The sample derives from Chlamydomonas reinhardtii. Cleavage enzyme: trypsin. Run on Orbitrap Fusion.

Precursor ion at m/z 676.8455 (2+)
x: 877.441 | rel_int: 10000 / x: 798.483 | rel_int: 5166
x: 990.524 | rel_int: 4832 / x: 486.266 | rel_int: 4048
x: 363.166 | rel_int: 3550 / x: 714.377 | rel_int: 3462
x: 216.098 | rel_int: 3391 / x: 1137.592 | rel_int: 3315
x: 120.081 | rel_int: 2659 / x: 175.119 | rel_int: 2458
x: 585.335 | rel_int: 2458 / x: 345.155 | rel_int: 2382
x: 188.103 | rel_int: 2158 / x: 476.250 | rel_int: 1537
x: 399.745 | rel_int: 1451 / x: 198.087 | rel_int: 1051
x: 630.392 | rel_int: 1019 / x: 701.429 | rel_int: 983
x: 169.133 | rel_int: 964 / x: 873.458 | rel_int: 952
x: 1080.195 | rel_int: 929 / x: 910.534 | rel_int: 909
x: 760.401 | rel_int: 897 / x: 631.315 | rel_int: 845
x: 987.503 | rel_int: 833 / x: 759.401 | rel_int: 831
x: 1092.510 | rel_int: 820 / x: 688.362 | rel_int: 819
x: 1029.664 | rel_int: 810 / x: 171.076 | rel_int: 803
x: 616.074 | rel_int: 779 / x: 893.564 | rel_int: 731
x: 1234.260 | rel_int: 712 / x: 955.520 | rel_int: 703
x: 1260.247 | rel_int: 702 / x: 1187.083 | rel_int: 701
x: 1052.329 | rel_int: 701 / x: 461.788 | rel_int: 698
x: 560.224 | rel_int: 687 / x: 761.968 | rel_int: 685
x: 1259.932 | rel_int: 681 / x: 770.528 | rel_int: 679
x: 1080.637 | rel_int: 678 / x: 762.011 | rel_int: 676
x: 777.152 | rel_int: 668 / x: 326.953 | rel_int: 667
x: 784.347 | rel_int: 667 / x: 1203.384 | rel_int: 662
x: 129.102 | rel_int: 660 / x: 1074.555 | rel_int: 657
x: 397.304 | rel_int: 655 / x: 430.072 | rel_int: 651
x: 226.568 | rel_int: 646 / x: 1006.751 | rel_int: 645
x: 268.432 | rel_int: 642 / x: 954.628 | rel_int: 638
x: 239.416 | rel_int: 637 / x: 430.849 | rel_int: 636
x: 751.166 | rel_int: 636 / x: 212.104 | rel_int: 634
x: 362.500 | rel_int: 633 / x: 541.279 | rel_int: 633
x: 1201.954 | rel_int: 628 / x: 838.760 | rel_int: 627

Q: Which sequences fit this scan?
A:
  NTFLYEVPVDR: 99%

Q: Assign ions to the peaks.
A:
877.441 → y7
990.524 → y8
486.266 → y4
363.166 → b3
714.377 → y6
216.098 → b2
1137.592 → y9
120.081 → imm. F
175.119 → y1
585.335 → y5
345.155 → b3-H2O
188.103 → a2
476.250 → b4
198.087 → b2-H2O

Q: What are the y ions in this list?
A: y1, y4, y5, y6, y7, y8 and y9.

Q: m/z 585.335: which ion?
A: The peak at m/z 585.335 is y5: the last 5 residues (VPVDR), charge 1+.

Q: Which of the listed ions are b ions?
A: b2, b3 and b4.